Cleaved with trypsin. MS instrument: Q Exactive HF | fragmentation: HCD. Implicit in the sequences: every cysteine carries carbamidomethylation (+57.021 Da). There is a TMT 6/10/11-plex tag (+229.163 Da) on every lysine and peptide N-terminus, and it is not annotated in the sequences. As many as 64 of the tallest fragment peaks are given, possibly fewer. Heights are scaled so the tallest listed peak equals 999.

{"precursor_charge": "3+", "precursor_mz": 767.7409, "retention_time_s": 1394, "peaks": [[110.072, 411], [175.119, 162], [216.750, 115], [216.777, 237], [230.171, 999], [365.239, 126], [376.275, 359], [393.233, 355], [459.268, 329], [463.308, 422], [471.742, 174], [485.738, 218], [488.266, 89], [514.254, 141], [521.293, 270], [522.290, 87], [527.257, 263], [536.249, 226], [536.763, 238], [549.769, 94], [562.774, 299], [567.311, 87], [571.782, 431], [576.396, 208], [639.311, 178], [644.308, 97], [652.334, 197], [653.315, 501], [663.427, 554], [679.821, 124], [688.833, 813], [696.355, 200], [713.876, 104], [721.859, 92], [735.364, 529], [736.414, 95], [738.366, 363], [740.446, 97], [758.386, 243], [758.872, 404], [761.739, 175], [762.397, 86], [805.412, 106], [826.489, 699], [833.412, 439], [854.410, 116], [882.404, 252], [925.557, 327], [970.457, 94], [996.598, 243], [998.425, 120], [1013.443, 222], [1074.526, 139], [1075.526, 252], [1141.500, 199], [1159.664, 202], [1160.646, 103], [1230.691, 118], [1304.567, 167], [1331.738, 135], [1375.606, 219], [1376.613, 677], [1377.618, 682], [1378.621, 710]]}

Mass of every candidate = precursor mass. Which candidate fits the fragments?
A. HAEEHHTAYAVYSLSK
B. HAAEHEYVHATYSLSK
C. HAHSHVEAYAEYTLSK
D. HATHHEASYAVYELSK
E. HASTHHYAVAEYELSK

Pick A, HAEEHHTAYAVYSLSK.

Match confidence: firm, 99%
Ions assigned: tag ion at 230.171 | b10^2 at 688.833 | y5 at 826.489 | y4 at 663.427 | b9^2 at 653.315 | b5 at 833.412 | b8^2 at 571.782 | y2 at 463.308 | immonium H at 110.072 | b11^2 at 738.366 | y1 at 376.275 | y6 at 925.557 | b8-18^2 at 562.774 | b7-18^2 at 527.257 | y7 at 996.598 | b6^2 at 485.738 | y3 at 576.396 | y8 at 1159.664 | b4 at 696.355 | parent-18^3 at 761.739 | y10 at 1331.738 | b10-18^2 at 679.821 | y9 at 1230.691 | b13-18^2 at 854.410 | a5 at 805.412 | b9-18^2 at 644.308 | b6 at 970.457 | b3 at 567.311
Apparently also in the isolation window: YQMGCECK [z=2] - b2 at 521.293 | b3 at 652.334 | y5 at 882.404 | b6 at 998.425 | y6 at 1013.443 | y7 at 1141.500